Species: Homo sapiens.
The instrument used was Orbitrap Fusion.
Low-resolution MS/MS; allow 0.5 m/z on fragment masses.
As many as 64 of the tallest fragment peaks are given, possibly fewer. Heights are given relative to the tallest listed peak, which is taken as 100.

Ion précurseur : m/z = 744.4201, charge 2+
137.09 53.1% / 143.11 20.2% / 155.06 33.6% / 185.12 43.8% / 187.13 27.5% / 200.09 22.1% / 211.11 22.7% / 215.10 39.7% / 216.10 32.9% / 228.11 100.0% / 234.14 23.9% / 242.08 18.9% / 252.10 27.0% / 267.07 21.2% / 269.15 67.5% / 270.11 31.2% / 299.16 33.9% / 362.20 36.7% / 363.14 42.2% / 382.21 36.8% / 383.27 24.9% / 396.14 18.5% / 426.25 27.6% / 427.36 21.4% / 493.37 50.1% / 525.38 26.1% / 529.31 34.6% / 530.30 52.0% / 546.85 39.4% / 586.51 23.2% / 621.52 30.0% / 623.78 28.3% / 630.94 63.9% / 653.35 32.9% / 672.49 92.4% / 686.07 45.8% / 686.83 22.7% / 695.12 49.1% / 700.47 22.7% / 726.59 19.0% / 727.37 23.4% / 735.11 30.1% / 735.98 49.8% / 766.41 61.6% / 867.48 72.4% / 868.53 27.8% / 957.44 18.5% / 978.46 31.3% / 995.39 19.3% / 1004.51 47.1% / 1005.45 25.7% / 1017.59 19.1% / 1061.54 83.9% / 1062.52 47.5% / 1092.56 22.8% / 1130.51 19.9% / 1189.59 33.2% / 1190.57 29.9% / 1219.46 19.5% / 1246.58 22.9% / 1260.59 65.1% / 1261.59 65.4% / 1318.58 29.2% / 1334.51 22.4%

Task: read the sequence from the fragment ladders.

A precursor at m/z 744.4201 with charge 2+ means a neutral mass of 1486.826 Da.

Stepping through the y ions from the C-terminus, beginning from water plus a proton (19.018):
y ion 185.12: +166.10 = an unassigned stretch
y ion 426.25: +241.13 = a gap that may be K/Q + L/I (this step gives no order)
y ion 525.38: +99.13 = V
y ion 653.35: +127.97 = K/Q
y ion 766.41: +113.06 = L/I
y ion 867.48: +101.07 = T
y ion 1004.51: +137.03 = H
y ion 1061.54: +57.03 = G
y ion 1189.59: +128.05 = K/Q
y ion 1260.59: +71.00 = A
Final y -> MH+: 227.24 = a gap that may be A + R, or K/Q + V, or L/I + N (this step gives no order)

In the b series, reading runs from the N-terminus and begins at a proton (1.007):
b2 228.11: +227.10 = a gap that may be A + R, or K/Q + V, or L/I + N (this step gives no order)
b3 299.16: +71.05 = A

These steps get as far as [227.10]A(K/Q)GHTL(K/Q)V[241.13][166.10], leaving the gaps open. L is written for L/I.

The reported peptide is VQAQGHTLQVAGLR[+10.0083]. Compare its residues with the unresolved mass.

227.10 Da is VQ, whose residues add up to 227.127.
241.13 Da is AGL, whose residues add up to 241.143.
166.10 Da is R[+10.0083], whose residues add up to 166.109.
Whole peptide: calculated 1486.824 Da, measured 1486.826.

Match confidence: confident, 99%
Ion assignments: 185.12 = y1; 200.09 = a2; 211.11 = b2-17; 228.11 = b2; 299.16 = b3; 426.25 = y4; 525.38 = y5; 630.94 = y12^2+; 653.35 = y6; 695.12 = y13^2+; 735.11 = prec-18^2+; 766.41 = y7; 867.48 = y8; 868.53 = y8 isotope; 1004.51 = y9; 1005.45 = y9 isotope; 1061.54 = y10; 1189.59 = y11; 1260.59 = y12